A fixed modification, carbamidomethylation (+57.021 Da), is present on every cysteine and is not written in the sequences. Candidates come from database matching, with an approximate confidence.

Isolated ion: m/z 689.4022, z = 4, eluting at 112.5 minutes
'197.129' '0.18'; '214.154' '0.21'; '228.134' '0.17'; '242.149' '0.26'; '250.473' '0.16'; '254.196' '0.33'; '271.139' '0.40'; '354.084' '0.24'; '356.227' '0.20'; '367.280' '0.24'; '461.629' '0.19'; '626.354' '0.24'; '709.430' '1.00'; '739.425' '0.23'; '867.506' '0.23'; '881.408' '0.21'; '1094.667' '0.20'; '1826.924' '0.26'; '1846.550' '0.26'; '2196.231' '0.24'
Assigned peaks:
- y2, 254.196
- y3, 367.280
- y7, 709.430
- b3, 271.139
- b6, 626.354
- b7, 739.425
- b8, 867.506
- internal-QI-CO, 214.154
- internal-VQ, 228.134
- internal-QI, 242.149
Candidates, best first:
1) AAQIELLQLLVQIAAENNLGEGVIVK(+8) | 90%
Error: +0.5 ppm
Share of listed intensity explained: 61%
Backbone bonds with an ion: 7 of 25
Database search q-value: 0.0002
Residues the ladder does not order: A1-Q3, I4-L6, L9-L19, G20-V23, V25-K26

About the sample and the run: Sample species: Homo sapiens. Sample details: strain: HEK293; material: cells; extract: streptavidin pulldown; silac mix: light naive cells vs heavy SBP-tagged eIF4A1-expressing cells. Digestion protease: trypsin. Acquisition instrument: Q Exactive.